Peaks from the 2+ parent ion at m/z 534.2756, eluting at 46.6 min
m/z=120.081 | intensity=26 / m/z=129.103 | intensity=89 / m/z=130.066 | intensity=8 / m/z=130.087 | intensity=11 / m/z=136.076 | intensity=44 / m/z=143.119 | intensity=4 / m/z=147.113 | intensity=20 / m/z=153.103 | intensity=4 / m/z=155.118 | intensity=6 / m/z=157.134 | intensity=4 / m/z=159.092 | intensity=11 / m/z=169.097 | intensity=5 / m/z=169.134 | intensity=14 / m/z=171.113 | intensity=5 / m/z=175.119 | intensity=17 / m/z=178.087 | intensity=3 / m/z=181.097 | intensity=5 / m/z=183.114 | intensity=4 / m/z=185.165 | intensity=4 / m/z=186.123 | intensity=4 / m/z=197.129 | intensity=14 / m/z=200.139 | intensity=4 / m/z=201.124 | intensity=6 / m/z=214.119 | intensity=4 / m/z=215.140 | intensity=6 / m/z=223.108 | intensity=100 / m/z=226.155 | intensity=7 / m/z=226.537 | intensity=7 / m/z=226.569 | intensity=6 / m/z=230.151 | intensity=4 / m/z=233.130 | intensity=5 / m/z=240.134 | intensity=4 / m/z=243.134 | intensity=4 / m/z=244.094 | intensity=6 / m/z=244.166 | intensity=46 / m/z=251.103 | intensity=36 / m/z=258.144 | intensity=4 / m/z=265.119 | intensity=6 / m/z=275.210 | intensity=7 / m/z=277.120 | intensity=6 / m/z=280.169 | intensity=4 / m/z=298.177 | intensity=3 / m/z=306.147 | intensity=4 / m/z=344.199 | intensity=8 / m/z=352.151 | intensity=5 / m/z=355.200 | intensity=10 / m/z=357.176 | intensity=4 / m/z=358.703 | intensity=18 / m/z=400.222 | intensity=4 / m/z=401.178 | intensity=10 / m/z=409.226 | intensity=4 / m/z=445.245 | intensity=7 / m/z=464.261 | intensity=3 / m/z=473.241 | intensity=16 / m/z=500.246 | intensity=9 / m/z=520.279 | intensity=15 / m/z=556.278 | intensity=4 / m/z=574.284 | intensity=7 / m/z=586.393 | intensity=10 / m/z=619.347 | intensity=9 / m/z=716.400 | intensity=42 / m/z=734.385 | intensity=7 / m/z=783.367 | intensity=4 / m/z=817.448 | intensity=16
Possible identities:
#1 SYTPVFEPK [99%]
Monoisotopic mass: 1066.5335 Da
Share of listed intensity explained: 73%
Bonds covered: 6 of 8
Protein match: Indolepyruvate oxidoreductase subunit IorA (Ferpe_0303, H9UAA1)
Residues: 140-148
Peptide ends: one end was not made by the enzyme
Stretches of unproven order: S1-Y2, F6-E7
Fragment matches: {"imm. F": 120.081, "y1-H2O": 129.103, "y1-NH3": 130.087, "imm. Y": 136.076, "y1": 147.113, "int. PV-CO": 169.134, "int. PV": 197.129, "a2": 223.108, "y2-H2O": 226.155, "y2": 244.166, "b2": 251.103, "int. YT": 265.119, "int. FE": 277.120, "int. TPV": 298.177, "int. PVF": 344.199, "b3": 352.151, "y3-H2O": 355.200, "y6 2+": 358.703, "y7-H2O 2+": 400.222, "y7 2+": 409.226, "int. TPVF": 445.245, "int. PVFE": 473.241, "y4": 520.279, "y5": 619.347, "y6": 716.400, "y7": 817.448}

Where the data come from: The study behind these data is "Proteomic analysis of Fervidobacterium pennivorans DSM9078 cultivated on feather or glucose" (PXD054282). Taxonomy: Fervidobacterium pennivorans DSM 9078. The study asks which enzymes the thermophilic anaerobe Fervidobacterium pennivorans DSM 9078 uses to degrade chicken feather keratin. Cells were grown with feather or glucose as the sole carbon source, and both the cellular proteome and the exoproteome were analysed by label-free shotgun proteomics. Sample details: strain: DSM 9078; genome: CP003260. Digestion: trypsin. Data acquired on Orbitrap Exploris 480.